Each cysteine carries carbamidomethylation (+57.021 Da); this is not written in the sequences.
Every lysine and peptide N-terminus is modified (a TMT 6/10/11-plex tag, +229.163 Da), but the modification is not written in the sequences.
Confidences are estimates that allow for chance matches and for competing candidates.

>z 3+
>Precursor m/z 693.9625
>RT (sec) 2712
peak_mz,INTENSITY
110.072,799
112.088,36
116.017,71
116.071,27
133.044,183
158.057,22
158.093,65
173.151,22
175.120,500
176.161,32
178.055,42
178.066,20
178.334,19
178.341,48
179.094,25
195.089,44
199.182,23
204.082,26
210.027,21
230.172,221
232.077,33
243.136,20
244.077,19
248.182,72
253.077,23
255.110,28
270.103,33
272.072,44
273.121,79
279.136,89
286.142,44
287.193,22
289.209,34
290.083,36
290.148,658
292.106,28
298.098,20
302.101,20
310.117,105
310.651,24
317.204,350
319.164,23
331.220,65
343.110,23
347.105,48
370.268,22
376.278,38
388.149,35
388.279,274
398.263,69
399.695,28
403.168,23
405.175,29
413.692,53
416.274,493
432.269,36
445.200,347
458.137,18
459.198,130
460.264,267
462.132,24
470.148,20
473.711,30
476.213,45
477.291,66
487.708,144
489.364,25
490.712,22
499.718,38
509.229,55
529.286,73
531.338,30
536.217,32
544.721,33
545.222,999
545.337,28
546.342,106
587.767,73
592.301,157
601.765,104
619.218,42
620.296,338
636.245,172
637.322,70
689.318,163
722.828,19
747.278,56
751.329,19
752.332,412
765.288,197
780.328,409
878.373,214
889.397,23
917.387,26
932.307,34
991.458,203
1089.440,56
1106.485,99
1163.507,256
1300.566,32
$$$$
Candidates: {"TECCHGDLLECADDR": 0.99}
PTMs: only the fixed ones; Backbone bonds with an ion: 14 of 14; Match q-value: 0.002; Protein match: Albumin (ALB, P02768); Location: 267-281; Cleavage: one end was not made by the enzyme
Matched peaks: [(545.222, "b7²⁺"), (110.072, "Imm-H"), (290.148, "y2"), (175.120, "y1"), (752.332, "a4"), (780.328, "b4"), (620.296, "b3"), (460.264, "b2"), (1163.507, "y10"), (230.172, "whole tag"), (878.373, "y7"), (991.458, "y8"), (765.288, "y6"), (133.044, "Imm-C(cam)"), (636.245, "y5"), (592.301, "a3"), (487.708, "b6²⁺"), (459.198, "b5²⁺"), (310.117, "internal HGD"), (601.765, "b8²⁺"), (1106.485, "y9"), (273.121, "y2-NH3"), (331.220, "b1"), (158.093, "y1-NH3"), (747.278, "y6-H2O"), (1089.440, "b7"), (347.105, "internal CAD"), (476.213, "y4"), (286.142, "internal GDL"), (272.072, "internal EC-H2O"), (195.089, "internal HG"), (619.218, "y5-NH3"), (112.088, "Imm-R-NH3"), (290.083, "internal EC"), (432.269, "a2"), (388.149, "y3-NH3"), (270.103, "internal CH-CO"), (232.077, "internal CA"), (536.217, "b7-H2O²⁺"), (1300.566, "y11"), (405.175, "y3"), (204.082, "internal CA-CO"), (917.387, "b5"), (462.132, "internal CADD"), (403.168, "internal LEC"), (889.397, "a5"), (298.098, "internal CH"), (243.136, "internal LE"), (302.101, "internal ADD"), (470.148, "internal CHGD"), (722.828, "b10²⁺")]

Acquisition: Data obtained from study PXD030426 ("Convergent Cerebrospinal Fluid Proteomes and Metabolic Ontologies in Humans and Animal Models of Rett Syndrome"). Species listed for the study: Homo sapiens and Rattus norvegicus. enzyme=trypsin. Tandem mass spectra were obtained on Orbitrap Fusion Lumos by means of HCD fragmentation.